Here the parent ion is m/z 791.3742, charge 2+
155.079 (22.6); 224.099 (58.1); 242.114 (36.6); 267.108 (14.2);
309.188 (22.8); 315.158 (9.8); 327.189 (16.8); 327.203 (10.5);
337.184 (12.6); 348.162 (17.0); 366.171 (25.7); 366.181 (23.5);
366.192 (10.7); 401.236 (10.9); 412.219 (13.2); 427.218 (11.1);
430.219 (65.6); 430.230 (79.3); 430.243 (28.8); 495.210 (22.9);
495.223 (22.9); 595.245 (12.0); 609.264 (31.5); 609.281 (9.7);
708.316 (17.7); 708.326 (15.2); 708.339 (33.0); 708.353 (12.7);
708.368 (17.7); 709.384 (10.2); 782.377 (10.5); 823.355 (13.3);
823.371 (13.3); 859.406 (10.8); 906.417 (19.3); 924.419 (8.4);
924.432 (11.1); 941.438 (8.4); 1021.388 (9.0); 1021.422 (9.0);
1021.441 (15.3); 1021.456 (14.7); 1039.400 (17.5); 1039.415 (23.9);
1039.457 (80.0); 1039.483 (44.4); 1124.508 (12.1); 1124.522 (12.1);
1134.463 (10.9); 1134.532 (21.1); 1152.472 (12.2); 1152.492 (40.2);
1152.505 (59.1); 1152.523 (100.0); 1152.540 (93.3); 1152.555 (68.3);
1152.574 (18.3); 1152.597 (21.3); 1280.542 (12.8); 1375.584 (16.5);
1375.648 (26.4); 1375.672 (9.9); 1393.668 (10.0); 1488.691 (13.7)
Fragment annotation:
430.230,y5
366.181,b3
495.223,b4
609.264,b5
708.326,b6
823.355,b7
924.419,b8
1039.415,b9
1152.523,b10
1393.668,b13
315.158,y4-18
412.219,y5-18
348.162,b3-18
906.417,b8-18
1021.422,b9-18
1134.532,b10-18
1375.584,b13-18
1488.691,b14-18
1124.522,a10
782.377,precursor-18^2
242.114,int. PGS
427.218,int. TDLP
Best candidate: DIHENVDTDLPGSLG [0.99]
Mods: none
Molecular formula: C66H104N18O27
Monoisotopic mass: 1580.7318 Da
Mass error: +1.3 ppm
Explained intensity: 33%
Bonds covered: 9 of 14
Precursor neutral mass: 1580.734 Da
Order taken from the database: D1-H3, P11-S13, L14-G15

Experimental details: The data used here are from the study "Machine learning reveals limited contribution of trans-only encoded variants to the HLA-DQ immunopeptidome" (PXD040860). Organism of origin: Homo sapiens. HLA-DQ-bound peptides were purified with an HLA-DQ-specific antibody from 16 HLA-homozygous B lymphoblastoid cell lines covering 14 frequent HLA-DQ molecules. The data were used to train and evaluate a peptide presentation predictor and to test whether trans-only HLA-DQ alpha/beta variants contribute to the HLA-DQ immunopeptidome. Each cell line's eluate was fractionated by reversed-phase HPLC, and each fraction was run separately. Measurement was carried out with no protease digestion. Source instrument: TripleTOF 5600.